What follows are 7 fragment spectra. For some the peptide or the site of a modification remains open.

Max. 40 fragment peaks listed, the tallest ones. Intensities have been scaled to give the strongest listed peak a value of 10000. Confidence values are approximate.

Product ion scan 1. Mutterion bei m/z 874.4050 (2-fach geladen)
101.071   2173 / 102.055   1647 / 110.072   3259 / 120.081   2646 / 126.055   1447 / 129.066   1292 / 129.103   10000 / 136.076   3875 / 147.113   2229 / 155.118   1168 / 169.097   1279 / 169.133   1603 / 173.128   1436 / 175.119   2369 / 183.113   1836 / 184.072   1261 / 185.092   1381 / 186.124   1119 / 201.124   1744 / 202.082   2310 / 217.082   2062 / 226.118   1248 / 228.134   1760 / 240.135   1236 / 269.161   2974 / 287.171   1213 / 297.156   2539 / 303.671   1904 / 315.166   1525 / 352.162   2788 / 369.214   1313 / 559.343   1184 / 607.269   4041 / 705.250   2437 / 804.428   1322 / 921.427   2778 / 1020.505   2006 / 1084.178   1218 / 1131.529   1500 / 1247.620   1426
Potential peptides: unidentified

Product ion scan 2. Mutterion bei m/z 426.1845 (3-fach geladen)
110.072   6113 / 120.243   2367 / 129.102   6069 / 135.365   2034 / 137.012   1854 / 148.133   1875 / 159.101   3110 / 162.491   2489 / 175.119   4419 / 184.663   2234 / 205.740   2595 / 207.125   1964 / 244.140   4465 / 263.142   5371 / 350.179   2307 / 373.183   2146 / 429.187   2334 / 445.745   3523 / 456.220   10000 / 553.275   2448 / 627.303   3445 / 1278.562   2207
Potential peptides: none found

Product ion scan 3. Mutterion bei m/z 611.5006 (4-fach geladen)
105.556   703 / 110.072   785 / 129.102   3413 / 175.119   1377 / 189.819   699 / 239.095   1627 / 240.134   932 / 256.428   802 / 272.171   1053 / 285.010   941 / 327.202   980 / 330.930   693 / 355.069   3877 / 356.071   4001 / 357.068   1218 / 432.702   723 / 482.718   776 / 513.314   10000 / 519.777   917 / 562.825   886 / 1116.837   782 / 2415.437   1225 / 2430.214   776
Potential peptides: no reliable match

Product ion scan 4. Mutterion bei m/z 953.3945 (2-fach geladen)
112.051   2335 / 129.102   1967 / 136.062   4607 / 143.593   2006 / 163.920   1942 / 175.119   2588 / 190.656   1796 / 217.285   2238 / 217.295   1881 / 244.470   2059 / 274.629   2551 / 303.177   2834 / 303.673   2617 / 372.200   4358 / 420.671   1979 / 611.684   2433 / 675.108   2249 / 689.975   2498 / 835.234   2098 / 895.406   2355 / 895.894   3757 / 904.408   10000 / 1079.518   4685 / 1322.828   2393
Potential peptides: none found

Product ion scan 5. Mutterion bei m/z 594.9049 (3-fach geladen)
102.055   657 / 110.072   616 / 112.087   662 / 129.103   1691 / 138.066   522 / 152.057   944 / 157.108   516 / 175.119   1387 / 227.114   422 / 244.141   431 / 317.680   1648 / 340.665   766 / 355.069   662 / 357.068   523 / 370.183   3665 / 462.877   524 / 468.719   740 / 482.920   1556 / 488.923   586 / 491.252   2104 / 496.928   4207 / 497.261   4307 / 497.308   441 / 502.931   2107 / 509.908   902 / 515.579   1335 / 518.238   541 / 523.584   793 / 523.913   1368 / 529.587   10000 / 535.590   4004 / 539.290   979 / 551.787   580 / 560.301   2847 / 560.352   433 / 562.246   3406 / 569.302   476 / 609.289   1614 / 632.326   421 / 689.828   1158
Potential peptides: unknown

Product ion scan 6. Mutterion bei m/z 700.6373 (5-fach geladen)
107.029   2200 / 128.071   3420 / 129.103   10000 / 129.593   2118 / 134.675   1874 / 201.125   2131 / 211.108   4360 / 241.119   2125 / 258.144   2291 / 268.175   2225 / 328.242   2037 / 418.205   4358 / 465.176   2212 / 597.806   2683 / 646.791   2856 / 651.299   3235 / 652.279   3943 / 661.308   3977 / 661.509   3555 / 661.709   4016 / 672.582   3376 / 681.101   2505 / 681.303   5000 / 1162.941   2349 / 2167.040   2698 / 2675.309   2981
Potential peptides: no confident match

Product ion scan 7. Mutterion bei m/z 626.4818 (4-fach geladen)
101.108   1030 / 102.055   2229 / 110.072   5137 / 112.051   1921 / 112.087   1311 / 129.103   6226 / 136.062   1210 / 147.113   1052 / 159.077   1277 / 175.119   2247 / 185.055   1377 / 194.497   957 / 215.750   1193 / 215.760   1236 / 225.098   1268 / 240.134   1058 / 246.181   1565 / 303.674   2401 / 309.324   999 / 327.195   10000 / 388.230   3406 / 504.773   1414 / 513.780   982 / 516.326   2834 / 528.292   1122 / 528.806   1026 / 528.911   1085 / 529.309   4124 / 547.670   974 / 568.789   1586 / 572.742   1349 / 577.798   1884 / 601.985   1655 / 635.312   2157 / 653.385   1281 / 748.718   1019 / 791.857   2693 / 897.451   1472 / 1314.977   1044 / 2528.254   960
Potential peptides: no peptide assigned

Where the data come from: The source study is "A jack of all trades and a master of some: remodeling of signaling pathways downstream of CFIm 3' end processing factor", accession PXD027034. Biological source: Homo sapiens. Acquisition was done on Q Exactive HF.